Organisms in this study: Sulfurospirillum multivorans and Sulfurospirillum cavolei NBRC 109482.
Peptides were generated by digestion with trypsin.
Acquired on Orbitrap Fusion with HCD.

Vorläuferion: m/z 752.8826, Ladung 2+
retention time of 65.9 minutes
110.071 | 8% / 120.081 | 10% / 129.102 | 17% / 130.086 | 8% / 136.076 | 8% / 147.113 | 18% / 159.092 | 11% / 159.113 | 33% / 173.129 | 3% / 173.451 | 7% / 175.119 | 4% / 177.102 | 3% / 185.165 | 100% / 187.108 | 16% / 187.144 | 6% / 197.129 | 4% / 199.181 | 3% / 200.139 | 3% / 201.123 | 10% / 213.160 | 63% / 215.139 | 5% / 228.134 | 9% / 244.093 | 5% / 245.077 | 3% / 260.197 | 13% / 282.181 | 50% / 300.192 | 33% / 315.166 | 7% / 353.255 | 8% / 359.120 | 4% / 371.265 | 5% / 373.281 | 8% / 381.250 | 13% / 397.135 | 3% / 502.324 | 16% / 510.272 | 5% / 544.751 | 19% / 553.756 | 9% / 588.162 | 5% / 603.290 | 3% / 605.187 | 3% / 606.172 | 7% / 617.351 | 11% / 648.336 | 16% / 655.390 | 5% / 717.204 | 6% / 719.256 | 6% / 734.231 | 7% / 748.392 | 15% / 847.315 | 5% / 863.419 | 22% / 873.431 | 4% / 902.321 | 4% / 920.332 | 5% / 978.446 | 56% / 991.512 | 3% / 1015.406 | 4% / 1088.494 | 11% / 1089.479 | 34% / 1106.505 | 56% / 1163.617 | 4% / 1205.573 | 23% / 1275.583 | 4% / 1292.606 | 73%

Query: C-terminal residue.
Lysine, K.

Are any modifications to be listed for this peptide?
The answer is no.

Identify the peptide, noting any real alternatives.
1. VLSVQDDMDEILK	high

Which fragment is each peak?
129.102	y1-H2O
130.086	y1-NH3
147.113	y1
159.113	internal SV-CO
173.129	internal LS-CO
185.165	a2
187.108	internal SV
200.139	internal VQ-CO
201.123	internal LS
213.160	b2
228.134	internal VQ
244.093	internal QD
245.077	internal DE
260.197	y2
282.181	b3-H2O
300.192	b3
315.166	internal SVQ
359.120	internal QDD
373.281	y3
381.250	b4-H2O
502.324	y4
544.751	y9-H2O++
553.756	y9++
603.290	y10++
617.351	y5
748.392	y6
863.419	y7
978.446	y8
1088.494	y9-H2O
1089.479	y9-NH3
1106.505	y9
1205.573	y10
1275.583	y11-NH3
1292.606	y11

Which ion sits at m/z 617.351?
What appears at m/z 617.351 is y5, namely the last 5 residues (DEILK), charge 1+.